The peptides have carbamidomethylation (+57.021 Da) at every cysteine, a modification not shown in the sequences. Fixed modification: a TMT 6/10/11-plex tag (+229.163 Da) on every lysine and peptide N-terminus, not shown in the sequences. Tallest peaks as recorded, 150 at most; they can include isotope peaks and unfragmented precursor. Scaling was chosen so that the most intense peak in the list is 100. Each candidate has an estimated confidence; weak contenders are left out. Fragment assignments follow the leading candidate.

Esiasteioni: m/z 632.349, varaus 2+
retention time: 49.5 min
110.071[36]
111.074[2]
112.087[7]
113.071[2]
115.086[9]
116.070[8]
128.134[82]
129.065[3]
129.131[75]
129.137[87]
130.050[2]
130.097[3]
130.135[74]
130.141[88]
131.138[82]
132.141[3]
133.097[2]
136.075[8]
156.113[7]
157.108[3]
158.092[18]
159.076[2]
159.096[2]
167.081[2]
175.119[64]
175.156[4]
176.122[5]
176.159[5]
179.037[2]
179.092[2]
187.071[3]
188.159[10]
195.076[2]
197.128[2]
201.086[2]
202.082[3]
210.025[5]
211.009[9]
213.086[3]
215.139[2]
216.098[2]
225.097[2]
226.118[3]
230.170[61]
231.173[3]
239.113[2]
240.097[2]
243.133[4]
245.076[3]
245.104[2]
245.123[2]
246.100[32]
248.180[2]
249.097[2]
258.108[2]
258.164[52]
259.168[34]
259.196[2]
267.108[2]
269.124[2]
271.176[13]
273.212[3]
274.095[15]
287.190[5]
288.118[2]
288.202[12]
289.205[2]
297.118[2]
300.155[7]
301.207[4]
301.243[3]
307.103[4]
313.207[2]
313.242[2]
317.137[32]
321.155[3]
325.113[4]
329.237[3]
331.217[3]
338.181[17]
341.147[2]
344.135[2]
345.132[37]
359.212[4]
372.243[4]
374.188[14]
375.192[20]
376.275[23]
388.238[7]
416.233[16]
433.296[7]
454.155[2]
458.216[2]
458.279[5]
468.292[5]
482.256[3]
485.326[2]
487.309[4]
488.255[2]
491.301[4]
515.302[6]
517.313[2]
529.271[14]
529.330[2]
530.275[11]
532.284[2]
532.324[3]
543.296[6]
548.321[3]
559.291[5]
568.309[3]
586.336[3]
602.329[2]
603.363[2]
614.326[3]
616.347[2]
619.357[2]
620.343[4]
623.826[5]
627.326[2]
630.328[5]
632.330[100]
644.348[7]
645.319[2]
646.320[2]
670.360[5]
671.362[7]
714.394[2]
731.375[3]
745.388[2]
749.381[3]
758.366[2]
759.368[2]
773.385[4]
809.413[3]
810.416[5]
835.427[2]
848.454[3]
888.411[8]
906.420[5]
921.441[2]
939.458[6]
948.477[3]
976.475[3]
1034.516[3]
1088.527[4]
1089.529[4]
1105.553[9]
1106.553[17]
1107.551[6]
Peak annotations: 130.141 (reporter); 129.137 (reporter); 131.138 (reporter); 128.134 (reporter); 129.131 (reporter); 130.135 (reporter); 230.170 (whole tag); 376.275 (y1); 416.233 (b2); 888.411 (b6); 388.238 (a2); 644.348 (b4); 515.302 (b3); 287.190 (b1); 623.826 (precursor-NH3++); 620.343 (y3); 773.385 (b5); 491.301 (y2); 487.309 (a3); 731.375 (y4-H2O); 231.173 (whole tag isotope); 749.381 (y4); 848.454 (y5); 132.141 (reporter isotope); 602.329 (y3-H2O); 745.388 (a5); 616.347 (a4); 259.196 (a1)
Leading candidate: GEVEEDK
Confidence in the match: 90%
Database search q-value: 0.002 | Protein match: Golgin subfamily B member 1 (GOLGB1, Q14789) | Protein positions: 1035-1041 | Neutral mass: 1262.683 Da | Order not shown by the fragments: none

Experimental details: The analysed material came from Homo sapiens. Conditions of this sample: strain: KKU-213; material: biliary tract cancer cells; extract: whole proteome. The sample was digested using trypsin. The peptides were measured on Q Exactive.